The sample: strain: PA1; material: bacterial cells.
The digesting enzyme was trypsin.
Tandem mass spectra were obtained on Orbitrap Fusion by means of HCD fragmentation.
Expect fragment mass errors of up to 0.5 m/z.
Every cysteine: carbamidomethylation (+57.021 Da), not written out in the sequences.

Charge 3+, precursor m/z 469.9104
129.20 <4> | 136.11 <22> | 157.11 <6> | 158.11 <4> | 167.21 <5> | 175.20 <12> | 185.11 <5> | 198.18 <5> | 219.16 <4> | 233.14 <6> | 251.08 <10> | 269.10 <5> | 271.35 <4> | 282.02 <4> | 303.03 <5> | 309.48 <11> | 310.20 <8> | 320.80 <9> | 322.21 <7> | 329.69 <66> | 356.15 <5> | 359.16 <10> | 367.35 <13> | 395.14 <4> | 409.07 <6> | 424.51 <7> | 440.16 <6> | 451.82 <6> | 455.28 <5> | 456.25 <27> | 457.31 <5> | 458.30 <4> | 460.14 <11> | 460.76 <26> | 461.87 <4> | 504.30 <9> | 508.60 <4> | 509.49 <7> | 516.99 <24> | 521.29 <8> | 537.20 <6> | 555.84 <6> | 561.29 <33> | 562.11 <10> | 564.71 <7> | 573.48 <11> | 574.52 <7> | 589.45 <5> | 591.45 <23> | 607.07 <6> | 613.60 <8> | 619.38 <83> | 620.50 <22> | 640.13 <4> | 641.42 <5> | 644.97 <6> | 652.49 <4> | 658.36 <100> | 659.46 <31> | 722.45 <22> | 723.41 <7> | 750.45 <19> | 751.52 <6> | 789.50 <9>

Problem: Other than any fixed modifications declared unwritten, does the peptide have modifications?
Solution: None.

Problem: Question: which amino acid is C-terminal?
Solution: Arginine, i.e. R.

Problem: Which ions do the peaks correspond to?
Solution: 175.20 (y1); 504.30 (y4); 561.29 (y5); 658.36 (y6); 329.69 (y6^2+); 789.50 (y7); 456.25 (b4); 619.38 (b5); 750.45 (b6); 157.11 (y1-18); 320.80 (y6-18^2+); 129.20 (a1); 136.11 (immonium Y); 457.31 (b4 13C); 562.11 (y5 13C); 620.50 (b5 13C); 659.46 (y6 13C); 751.52 (b6 13C)

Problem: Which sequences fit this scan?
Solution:
1. RSVLYMPGSNQR | secure

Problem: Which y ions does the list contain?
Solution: y1, y4, y5, y6 and y7.

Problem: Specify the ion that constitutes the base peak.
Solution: What appears at m/z 658.36 is y6, namely the last 6 residues (PGSNQR), charge 1+.